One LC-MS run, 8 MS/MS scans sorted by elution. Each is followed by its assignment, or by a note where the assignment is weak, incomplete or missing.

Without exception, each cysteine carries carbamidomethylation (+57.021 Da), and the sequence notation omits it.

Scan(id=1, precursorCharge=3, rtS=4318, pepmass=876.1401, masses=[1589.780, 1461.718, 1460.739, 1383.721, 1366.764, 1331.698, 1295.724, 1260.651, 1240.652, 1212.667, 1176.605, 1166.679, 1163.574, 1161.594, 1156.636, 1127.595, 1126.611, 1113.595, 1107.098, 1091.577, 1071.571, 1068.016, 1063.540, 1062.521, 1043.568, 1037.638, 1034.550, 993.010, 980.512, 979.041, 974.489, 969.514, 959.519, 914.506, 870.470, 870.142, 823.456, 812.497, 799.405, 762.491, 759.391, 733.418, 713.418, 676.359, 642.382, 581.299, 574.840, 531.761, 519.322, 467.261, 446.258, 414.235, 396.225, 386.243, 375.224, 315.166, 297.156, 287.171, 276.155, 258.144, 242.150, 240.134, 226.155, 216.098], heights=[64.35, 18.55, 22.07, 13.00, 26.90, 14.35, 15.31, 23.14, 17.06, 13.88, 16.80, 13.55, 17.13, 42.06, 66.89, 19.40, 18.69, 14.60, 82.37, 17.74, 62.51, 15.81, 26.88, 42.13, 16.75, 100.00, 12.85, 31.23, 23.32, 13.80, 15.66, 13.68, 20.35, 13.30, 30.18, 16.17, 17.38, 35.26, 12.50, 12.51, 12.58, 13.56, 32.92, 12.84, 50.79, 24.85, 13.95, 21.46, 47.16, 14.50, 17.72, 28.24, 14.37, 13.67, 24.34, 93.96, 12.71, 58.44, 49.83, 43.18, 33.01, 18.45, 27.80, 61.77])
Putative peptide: no peptide assigned

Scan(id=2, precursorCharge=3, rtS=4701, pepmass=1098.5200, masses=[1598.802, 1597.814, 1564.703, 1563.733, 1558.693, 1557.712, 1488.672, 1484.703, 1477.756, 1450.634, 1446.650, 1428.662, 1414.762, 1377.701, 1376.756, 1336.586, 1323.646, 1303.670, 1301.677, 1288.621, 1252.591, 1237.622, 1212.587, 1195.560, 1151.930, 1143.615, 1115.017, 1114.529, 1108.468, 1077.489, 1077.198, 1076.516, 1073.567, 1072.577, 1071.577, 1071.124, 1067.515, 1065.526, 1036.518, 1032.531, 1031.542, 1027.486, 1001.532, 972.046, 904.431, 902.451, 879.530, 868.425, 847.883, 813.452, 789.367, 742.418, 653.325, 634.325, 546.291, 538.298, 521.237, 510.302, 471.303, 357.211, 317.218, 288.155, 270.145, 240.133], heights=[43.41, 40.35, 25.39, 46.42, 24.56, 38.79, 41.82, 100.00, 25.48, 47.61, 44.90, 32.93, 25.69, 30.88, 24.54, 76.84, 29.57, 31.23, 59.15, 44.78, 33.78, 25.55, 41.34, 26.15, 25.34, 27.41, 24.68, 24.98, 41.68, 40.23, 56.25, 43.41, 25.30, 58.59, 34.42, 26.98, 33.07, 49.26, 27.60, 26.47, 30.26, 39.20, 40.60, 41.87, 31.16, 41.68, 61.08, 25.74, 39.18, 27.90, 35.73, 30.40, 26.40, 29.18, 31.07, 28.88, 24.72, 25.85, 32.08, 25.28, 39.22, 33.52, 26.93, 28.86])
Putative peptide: SVTLHDNM(+15.99)ICQIEHLGSQFYLNENDIGK as its M+2 isotope
Conf.: 98%
Labelled peaks:
317.218 → y_3+
546.291 → y_5+
789.367 → y_7+
902.451 → y_8+
1065.526 → y_9+
1212.587 → y_10+
1484.703 → y_13+
288.155 → b_3+
538.298 → b_5+
653.325 → b_6+
1027.486 → b_9+
1428.662 → b_12+
1557.712 → b_13+
847.883 → b_14++
904.431 → b_15++
1195.560 → b_20++
270.145 → b_3-H2O+
1564.703 → b_27-NH3++
510.302 → a_5+
1076.516 → p-CH4SO+++

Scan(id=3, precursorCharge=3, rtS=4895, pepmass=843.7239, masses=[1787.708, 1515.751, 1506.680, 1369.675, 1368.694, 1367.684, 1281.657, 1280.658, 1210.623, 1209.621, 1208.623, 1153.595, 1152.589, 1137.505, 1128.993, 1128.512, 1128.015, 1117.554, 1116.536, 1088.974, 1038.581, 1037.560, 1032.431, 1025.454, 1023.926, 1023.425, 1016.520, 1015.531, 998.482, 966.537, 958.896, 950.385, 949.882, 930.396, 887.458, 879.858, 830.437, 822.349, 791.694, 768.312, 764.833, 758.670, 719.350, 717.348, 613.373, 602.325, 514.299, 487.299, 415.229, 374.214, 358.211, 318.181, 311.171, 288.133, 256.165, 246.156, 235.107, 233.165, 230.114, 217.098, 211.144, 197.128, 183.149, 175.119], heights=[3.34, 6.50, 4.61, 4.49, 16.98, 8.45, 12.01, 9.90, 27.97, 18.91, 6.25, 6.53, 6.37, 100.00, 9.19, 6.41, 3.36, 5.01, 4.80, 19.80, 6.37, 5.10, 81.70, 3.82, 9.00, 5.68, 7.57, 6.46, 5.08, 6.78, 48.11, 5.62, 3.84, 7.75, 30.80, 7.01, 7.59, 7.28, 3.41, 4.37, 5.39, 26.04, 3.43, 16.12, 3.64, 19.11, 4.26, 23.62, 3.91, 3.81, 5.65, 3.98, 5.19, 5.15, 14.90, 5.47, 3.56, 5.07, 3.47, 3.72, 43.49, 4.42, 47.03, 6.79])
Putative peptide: GVVPLFGTDDECTTQGLDDLQAR with a sodium ion in place of a proton (+21.982 Da); the site is not settled
Conf.: 90%
Labelled peaks:
175.119 → y_1+
246.156 → y_2+
374.214 → y_3+
487.299 → y_4+
602.325 → y_5+
717.348 → y_6+
830.437 → y_7+
887.458 → y_8+
764.833 → y_13++
822.349 → y_14++
879.858 → y_15++
930.396 → y_16++
958.896 → y_17++
1032.431 → y_18++
1088.974 → y_19++
1137.505 → y_20++
758.670 → y_20+++
791.694 → y_21+++
256.165 → b_3+
613.373 → b_6+
998.482 → y_9-NH3+
949.882 → y_17-H2O++
950.385 → y_17-NH3++
1023.425 → y_18-H2O++
1023.926 → y_18-NH3++
1128.993 → y_20-NH3++
183.149 → int. PL-CO
197.128 → int. VP
211.144 → int. PL
230.114 → int. TQ
318.181 → int. LFG
358.211 → int. PLF

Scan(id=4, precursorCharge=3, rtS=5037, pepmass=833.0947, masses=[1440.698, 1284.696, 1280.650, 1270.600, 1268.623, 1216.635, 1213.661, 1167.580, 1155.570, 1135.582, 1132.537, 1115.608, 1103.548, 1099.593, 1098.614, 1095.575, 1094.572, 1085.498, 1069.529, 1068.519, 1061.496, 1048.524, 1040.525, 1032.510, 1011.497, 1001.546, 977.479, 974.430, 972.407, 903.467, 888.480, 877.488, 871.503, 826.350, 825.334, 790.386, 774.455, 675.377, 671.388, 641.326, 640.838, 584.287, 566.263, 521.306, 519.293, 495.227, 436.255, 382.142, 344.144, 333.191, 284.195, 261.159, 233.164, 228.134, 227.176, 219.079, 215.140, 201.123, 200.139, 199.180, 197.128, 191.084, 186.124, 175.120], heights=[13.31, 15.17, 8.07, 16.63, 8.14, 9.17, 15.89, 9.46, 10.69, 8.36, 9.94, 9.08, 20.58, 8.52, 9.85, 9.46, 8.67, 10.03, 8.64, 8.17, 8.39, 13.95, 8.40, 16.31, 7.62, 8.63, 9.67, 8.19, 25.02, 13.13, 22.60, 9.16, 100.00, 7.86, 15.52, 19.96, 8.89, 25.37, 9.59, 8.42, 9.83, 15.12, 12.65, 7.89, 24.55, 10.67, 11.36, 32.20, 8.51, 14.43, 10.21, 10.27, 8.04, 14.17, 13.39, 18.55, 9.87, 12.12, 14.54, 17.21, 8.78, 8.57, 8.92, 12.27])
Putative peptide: M(+15.99)AYIASGDFIQADNLPVGVSVWK
Conf.: 90%
Labelled peaks:
333.191 → y_2+
519.293 → y_4+
675.377 → y_6+
774.455 → y_7+
871.503 → y_8+
436.255 → y_8++
1213.661 → y_11+
1284.696 → y_12+
219.079 → b_2+
382.142 → b_3+
495.227 → b_4+
566.263 → b_5+
825.334 → b_8+
972.407 → b_9+
1085.498 → b_10+
191.084 → a_2+
197.128 → int. PV
200.139 → int. NL-CO
228.134 → int. NL
233.164 → int. FI-CO
261.159 → int. FI

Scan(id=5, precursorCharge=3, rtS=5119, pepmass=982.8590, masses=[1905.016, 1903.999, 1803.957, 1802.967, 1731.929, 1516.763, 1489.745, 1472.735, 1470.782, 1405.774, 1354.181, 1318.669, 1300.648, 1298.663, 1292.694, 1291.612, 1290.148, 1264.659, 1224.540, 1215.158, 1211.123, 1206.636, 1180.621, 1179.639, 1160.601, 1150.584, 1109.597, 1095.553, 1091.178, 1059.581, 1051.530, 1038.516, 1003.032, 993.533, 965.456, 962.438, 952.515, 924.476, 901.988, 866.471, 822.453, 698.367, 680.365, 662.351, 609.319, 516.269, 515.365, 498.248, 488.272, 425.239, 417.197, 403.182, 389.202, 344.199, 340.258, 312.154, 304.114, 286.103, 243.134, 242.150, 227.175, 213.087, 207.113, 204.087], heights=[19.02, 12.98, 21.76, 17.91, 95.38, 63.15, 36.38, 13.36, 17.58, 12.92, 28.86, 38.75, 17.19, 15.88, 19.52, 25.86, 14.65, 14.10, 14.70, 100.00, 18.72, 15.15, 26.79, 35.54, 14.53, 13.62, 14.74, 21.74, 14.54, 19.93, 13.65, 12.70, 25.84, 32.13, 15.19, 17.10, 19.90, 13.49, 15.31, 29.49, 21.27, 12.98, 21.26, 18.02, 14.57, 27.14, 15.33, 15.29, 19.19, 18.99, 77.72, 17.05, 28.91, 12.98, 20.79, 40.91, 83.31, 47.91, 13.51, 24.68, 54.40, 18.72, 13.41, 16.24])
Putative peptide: SSEIVPDVLTTAPNDLLSVSFEDKVLR as its M+2 isotope
Conf.: 90%
Labelled peaks:
515.365 → y_4+
993.533 → y_8+
1179.639 → y_10+
1731.929 → y_15+
866.471 → y_15++
1802.967 → y_16+
901.988 → y_16++
1903.999 → y_17+
952.515 → y_17++
1003.032 → y_18++
1059.581 → y_19++
1215.158 → y_22++
304.114 → b_3+
417.197 → b_4+
516.269 → b_5+
488.272 → y_8-H2O++
1206.636 → y_22-NH3++
286.103 → b_3-H2O+
498.248 → b_5-H2O+
1292.694 → b_13-H2O+
389.202 → a_4+
213.087 → int. PD
227.175 → int. LL
243.134 → int. EI
312.154 → int. VPD
425.239 → int. IVPD
1803.957 → y_16+ isotope
1905.016 → y_17+ isotope

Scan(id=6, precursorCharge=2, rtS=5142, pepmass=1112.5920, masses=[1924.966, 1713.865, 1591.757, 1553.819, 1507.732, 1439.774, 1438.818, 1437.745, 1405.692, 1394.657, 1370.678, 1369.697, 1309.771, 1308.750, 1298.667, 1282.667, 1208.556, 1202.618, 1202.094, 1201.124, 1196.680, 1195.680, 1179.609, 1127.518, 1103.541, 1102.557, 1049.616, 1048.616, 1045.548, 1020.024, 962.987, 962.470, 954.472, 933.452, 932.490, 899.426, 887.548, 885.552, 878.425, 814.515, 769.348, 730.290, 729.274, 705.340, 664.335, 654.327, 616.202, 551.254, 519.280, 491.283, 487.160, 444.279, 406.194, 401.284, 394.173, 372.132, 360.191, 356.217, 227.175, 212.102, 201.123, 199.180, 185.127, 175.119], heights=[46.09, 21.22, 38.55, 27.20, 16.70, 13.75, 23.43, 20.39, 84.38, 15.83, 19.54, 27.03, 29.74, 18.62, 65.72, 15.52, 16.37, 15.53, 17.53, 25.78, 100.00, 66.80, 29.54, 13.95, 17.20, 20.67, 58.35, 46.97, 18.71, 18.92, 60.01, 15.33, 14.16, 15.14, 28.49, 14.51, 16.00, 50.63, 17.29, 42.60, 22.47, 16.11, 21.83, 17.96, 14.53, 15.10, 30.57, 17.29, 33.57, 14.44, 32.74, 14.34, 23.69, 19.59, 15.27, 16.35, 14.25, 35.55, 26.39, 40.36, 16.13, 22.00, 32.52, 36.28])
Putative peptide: IAIPNCDEIFYAGTGVVLLR as its M+3 isotope
Conf.: 55%
Could also be: IAIPN(+0.98)CDEIFYAGTGVVLLR as its M+2 isotope [35%]
Either deamidation, or the instrument picked a heavier isotope.
Labelled peaks for the first candidate:
175.119 → y_1+
401.284 → y_3+
814.515 → y_8+
885.552 → y_9+
1048.616 → y_10+
1195.680 → y_11+
1308.750 → y_12+
962.470 → y_17++
185.127 → b_2+
1045.548 → y_19-H2O++
1102.557 → p-NH3++
372.132 → int. PNC
487.160 → int. PNCD
616.202 → int. PNCDE
1049.616 → y_10+ isotope
1196.680 → y_11+ isotope

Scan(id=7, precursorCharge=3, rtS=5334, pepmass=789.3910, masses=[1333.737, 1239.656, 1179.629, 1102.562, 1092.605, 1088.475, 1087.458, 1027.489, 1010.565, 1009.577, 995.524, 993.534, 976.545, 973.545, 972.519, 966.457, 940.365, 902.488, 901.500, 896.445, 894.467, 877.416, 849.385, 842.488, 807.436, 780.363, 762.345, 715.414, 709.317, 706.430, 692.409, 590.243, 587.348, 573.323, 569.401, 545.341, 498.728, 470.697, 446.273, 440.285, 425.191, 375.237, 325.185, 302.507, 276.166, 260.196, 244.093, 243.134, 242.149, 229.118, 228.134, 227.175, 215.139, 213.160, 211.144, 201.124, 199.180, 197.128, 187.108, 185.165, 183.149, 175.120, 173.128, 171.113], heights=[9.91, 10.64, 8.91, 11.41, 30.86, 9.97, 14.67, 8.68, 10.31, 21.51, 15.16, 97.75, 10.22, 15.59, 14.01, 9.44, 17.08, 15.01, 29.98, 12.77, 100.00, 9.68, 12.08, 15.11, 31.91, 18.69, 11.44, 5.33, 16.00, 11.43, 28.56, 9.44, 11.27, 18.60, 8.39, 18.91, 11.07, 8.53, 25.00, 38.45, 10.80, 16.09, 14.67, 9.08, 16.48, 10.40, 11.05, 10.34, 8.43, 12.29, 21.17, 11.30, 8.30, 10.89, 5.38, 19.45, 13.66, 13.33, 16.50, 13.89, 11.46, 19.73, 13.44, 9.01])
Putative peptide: SVPM(+15.99)STYLACFVVSDFVAVTR as its M+1 isotope
Conf.: 98%
Labelled peaks:
175.120 → y_1+
276.166 → y_2+
375.237 → y_3+
446.273 → y_4+
545.341 → y_5+
692.409 → y_6+
807.436 → y_7+
894.467 → y_8+
993.534 → y_9+
1092.605 → y_10+
1239.656 → y_11+
187.108 → b_2+
966.457 → b_9+
877.416 → b_8-H2O+

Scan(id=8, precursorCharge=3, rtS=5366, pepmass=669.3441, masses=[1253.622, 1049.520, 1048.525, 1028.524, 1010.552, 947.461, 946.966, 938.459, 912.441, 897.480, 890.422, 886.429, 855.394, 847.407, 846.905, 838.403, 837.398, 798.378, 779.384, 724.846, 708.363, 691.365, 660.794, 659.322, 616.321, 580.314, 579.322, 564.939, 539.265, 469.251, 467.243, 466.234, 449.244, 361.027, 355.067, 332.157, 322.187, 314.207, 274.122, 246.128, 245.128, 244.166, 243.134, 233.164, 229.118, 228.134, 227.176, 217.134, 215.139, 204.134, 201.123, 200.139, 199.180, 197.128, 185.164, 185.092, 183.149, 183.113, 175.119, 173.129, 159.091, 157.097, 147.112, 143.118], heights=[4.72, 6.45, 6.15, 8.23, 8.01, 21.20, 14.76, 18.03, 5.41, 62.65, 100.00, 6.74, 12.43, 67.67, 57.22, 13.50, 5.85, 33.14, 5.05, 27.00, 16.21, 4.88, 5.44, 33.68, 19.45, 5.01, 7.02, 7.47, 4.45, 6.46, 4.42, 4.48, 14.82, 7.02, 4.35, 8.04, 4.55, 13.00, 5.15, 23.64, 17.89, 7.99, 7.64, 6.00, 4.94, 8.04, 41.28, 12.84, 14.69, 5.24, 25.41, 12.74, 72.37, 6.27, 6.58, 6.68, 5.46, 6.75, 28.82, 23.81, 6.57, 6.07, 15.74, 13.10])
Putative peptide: LLSPFMPFITEELYQR plus a sodium ion in place of a proton (+21.982 Da), site not determined
Conf.: 90%
Labelled peaks:
175.119 → y_1+
466.234 → y_3+
579.322 → y_4+
708.363 → y_5+
659.322 → y_10++
724.846 → y_11++
798.378 → y_12++
846.905 → y_13++
564.939 → y_13+++
890.422 → y_14++
946.966 → y_15++
227.176 → b_2+
314.207 → b_3+
838.403 → y_13-NH3++
938.459 → y_15-NH3++
199.180 → a_2+
157.097 → int. SP-CO
173.129 → int. LS-CO
183.113 → int. LS-H2O
185.092 → int. SP
197.128 → int. IT-H2O
201.123 → int. LS
215.139 → int. IT
217.134 → int. PF-CO
243.134 → int. EL
245.128 → int. PF
332.157 → int. SPF
847.407 → y_13++ isotope
947.461 → y_15++ isotope

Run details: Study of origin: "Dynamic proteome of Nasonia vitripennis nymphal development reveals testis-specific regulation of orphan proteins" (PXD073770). Origin (species): Nasonia vitripennis. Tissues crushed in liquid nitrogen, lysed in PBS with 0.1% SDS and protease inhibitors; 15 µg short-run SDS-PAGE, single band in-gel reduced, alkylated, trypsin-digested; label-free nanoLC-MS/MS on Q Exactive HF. The proteins were cleaved with trypsin. The mass spectrometer used for acquisition was Q Exactive HF.